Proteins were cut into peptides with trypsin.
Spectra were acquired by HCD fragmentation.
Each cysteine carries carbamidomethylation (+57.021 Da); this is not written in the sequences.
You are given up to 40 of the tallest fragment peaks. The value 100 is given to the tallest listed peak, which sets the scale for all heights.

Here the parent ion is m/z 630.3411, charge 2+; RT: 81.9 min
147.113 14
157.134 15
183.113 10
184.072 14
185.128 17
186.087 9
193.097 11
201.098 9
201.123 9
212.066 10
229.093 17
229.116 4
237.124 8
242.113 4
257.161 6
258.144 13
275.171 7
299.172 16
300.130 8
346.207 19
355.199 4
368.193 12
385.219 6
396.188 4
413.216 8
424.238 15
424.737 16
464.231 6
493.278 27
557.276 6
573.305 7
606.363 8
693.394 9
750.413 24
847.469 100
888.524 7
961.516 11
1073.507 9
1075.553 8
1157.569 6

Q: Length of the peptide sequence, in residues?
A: It contains 12 residues.

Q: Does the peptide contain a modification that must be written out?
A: No, none to report.

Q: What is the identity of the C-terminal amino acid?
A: That is lysine (K).

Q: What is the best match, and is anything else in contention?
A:
1) LANNPGSIFAQK: 99%

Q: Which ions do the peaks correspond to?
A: y1 = 147.113, a2 = 157.134, int. SI-H2O = 183.113, b2 = 185.128, int. AN = 186.087, int. NN-CO = 201.098, int. SI = 201.123, int. NN = 229.093, int. PGS = 242.113, y2-H2O = 257.161, y2-NH3 = 258.144, y2 = 275.171, b3 = 299.172, int. ANN = 300.130, y3 = 346.207, int. PGSI = 355.199, a4 = 385.219, b4-NH3 = 396.188, b4 = 413.216, y8 2+ = 424.238, y8 2+ 13C = 424.737, y4 = 493.278, int. PGSIFA = 573.305, y5 = 606.363, y6 = 693.394, y7 = 750.413, y8 = 847.469, y9 = 961.516, y10 = 1075.553

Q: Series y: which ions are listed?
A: y1, y2, y3, y4, y5, y6, y7, y8, y9 and y10.